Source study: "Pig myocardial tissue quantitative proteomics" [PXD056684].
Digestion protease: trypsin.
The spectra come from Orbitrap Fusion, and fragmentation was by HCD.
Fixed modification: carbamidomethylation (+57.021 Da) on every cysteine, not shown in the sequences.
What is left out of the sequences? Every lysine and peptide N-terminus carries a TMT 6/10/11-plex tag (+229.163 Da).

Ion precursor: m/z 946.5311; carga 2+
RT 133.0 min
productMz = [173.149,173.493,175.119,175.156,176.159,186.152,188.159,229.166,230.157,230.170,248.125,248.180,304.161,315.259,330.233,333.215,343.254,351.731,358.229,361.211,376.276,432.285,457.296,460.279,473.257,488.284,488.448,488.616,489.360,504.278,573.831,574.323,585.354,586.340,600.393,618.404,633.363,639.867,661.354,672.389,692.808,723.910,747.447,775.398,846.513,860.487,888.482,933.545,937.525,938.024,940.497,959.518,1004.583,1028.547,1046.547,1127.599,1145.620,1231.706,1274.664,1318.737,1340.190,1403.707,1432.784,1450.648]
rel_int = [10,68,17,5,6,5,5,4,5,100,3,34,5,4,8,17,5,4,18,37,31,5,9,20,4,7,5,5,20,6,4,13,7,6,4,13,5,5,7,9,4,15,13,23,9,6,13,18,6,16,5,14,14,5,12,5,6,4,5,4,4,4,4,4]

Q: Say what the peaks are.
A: 230.170: tag ion, 333.215: a1, 361.211: b1, 376.276: y1, 432.285: a2, 460.279: b2, 489.360: y2, 574.323: b3, 600.393: y3-H2O, 618.404: y3, 633.363: a4, 661.354: b4, 747.447: y4, 775.398: b5, 846.513: y5, 860.487: a6, 888.482: b6, 933.545: y6, 937.525: precursor-H2O^2+, 938.024: precursor-NH3^2+, 959.518: b7, 1004.583: y7, 1028.547: b8-H2O, 1046.547: b8, 1127.599: b9-H2O, 1145.620: b9, 1231.706: y9, 1274.664: b10, 1318.737: y10, 1403.707: b11, 1432.784: y11

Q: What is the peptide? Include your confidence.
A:
* MVNSNLASVEELK | 99%

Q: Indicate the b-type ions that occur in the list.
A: b1, b2, b3, b4, b5, b6, b7, b8, b9, b10 and b11.